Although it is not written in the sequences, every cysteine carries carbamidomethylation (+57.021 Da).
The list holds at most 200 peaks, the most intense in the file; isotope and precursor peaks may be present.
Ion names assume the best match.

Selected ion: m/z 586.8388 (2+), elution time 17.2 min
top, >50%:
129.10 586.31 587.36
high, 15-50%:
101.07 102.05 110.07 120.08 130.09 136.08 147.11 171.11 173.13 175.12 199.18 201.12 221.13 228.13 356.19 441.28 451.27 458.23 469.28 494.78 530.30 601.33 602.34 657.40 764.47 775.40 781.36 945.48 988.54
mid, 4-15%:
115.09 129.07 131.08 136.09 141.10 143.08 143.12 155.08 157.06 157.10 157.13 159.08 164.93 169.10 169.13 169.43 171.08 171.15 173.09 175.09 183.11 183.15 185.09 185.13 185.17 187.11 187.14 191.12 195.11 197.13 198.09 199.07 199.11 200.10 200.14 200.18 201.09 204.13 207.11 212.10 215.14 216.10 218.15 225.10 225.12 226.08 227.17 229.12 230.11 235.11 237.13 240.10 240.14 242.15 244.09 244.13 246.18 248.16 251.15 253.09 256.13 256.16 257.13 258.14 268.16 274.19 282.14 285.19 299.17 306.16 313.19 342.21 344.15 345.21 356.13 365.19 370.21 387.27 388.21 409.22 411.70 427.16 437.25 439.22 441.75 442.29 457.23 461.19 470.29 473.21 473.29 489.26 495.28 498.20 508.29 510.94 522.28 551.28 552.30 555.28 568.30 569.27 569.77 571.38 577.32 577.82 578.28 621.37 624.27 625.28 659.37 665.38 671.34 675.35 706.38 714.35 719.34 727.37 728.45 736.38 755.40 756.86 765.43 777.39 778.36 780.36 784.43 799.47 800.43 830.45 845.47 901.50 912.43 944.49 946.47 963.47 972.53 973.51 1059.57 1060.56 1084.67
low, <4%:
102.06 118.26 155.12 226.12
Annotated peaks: 147.11 [y1 +K], 552.30 [y4 +YLE], 665.38 [y5 +L], 764.47 [y6 +V], 901.50 [y7 +H], 451.27 [y7 2+], 988.54 [y8 +S], 494.78 [y8 2+], 1059.57 [y9 +A], 530.30 [y9 2+], 185.13 [b2 +IA], 409.22 [b4 +SH], 508.29 [b5 +V], 621.37 [b6 +L], 784.43 [b7 +Y], 129.10 [y1-H2O], 130.09 [y1-NH3], 258.14 [y2-H2O], 157.13 [a2], 437.25 [internal-SHVL], 102.05 [immonium E], 110.07 [immonium H], 136.08 [immonium Y], 495.28 [y8 2+ isotope]
Best hit: IASHVLYLEK
Estimated confidence: 0.99
Next best: -
Bonds covered: 8 of 9; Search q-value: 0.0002; From protein: Arginine transport ATP-binding protein ArtP (VC_A0760, Q9KLI4); Residues: 212-221; Taxon: Vibrio cholerae

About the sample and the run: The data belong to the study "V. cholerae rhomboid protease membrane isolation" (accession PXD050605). Sample: Vibrio cholerae O1 biovar El Tor str. N16961. Recorded for this sample: strain: N16961; material: membrane fraction; fraction: gel band 10. Enzyme used for proteolysis: trypsin. Instrument: Orbitrap Fusion Lumos.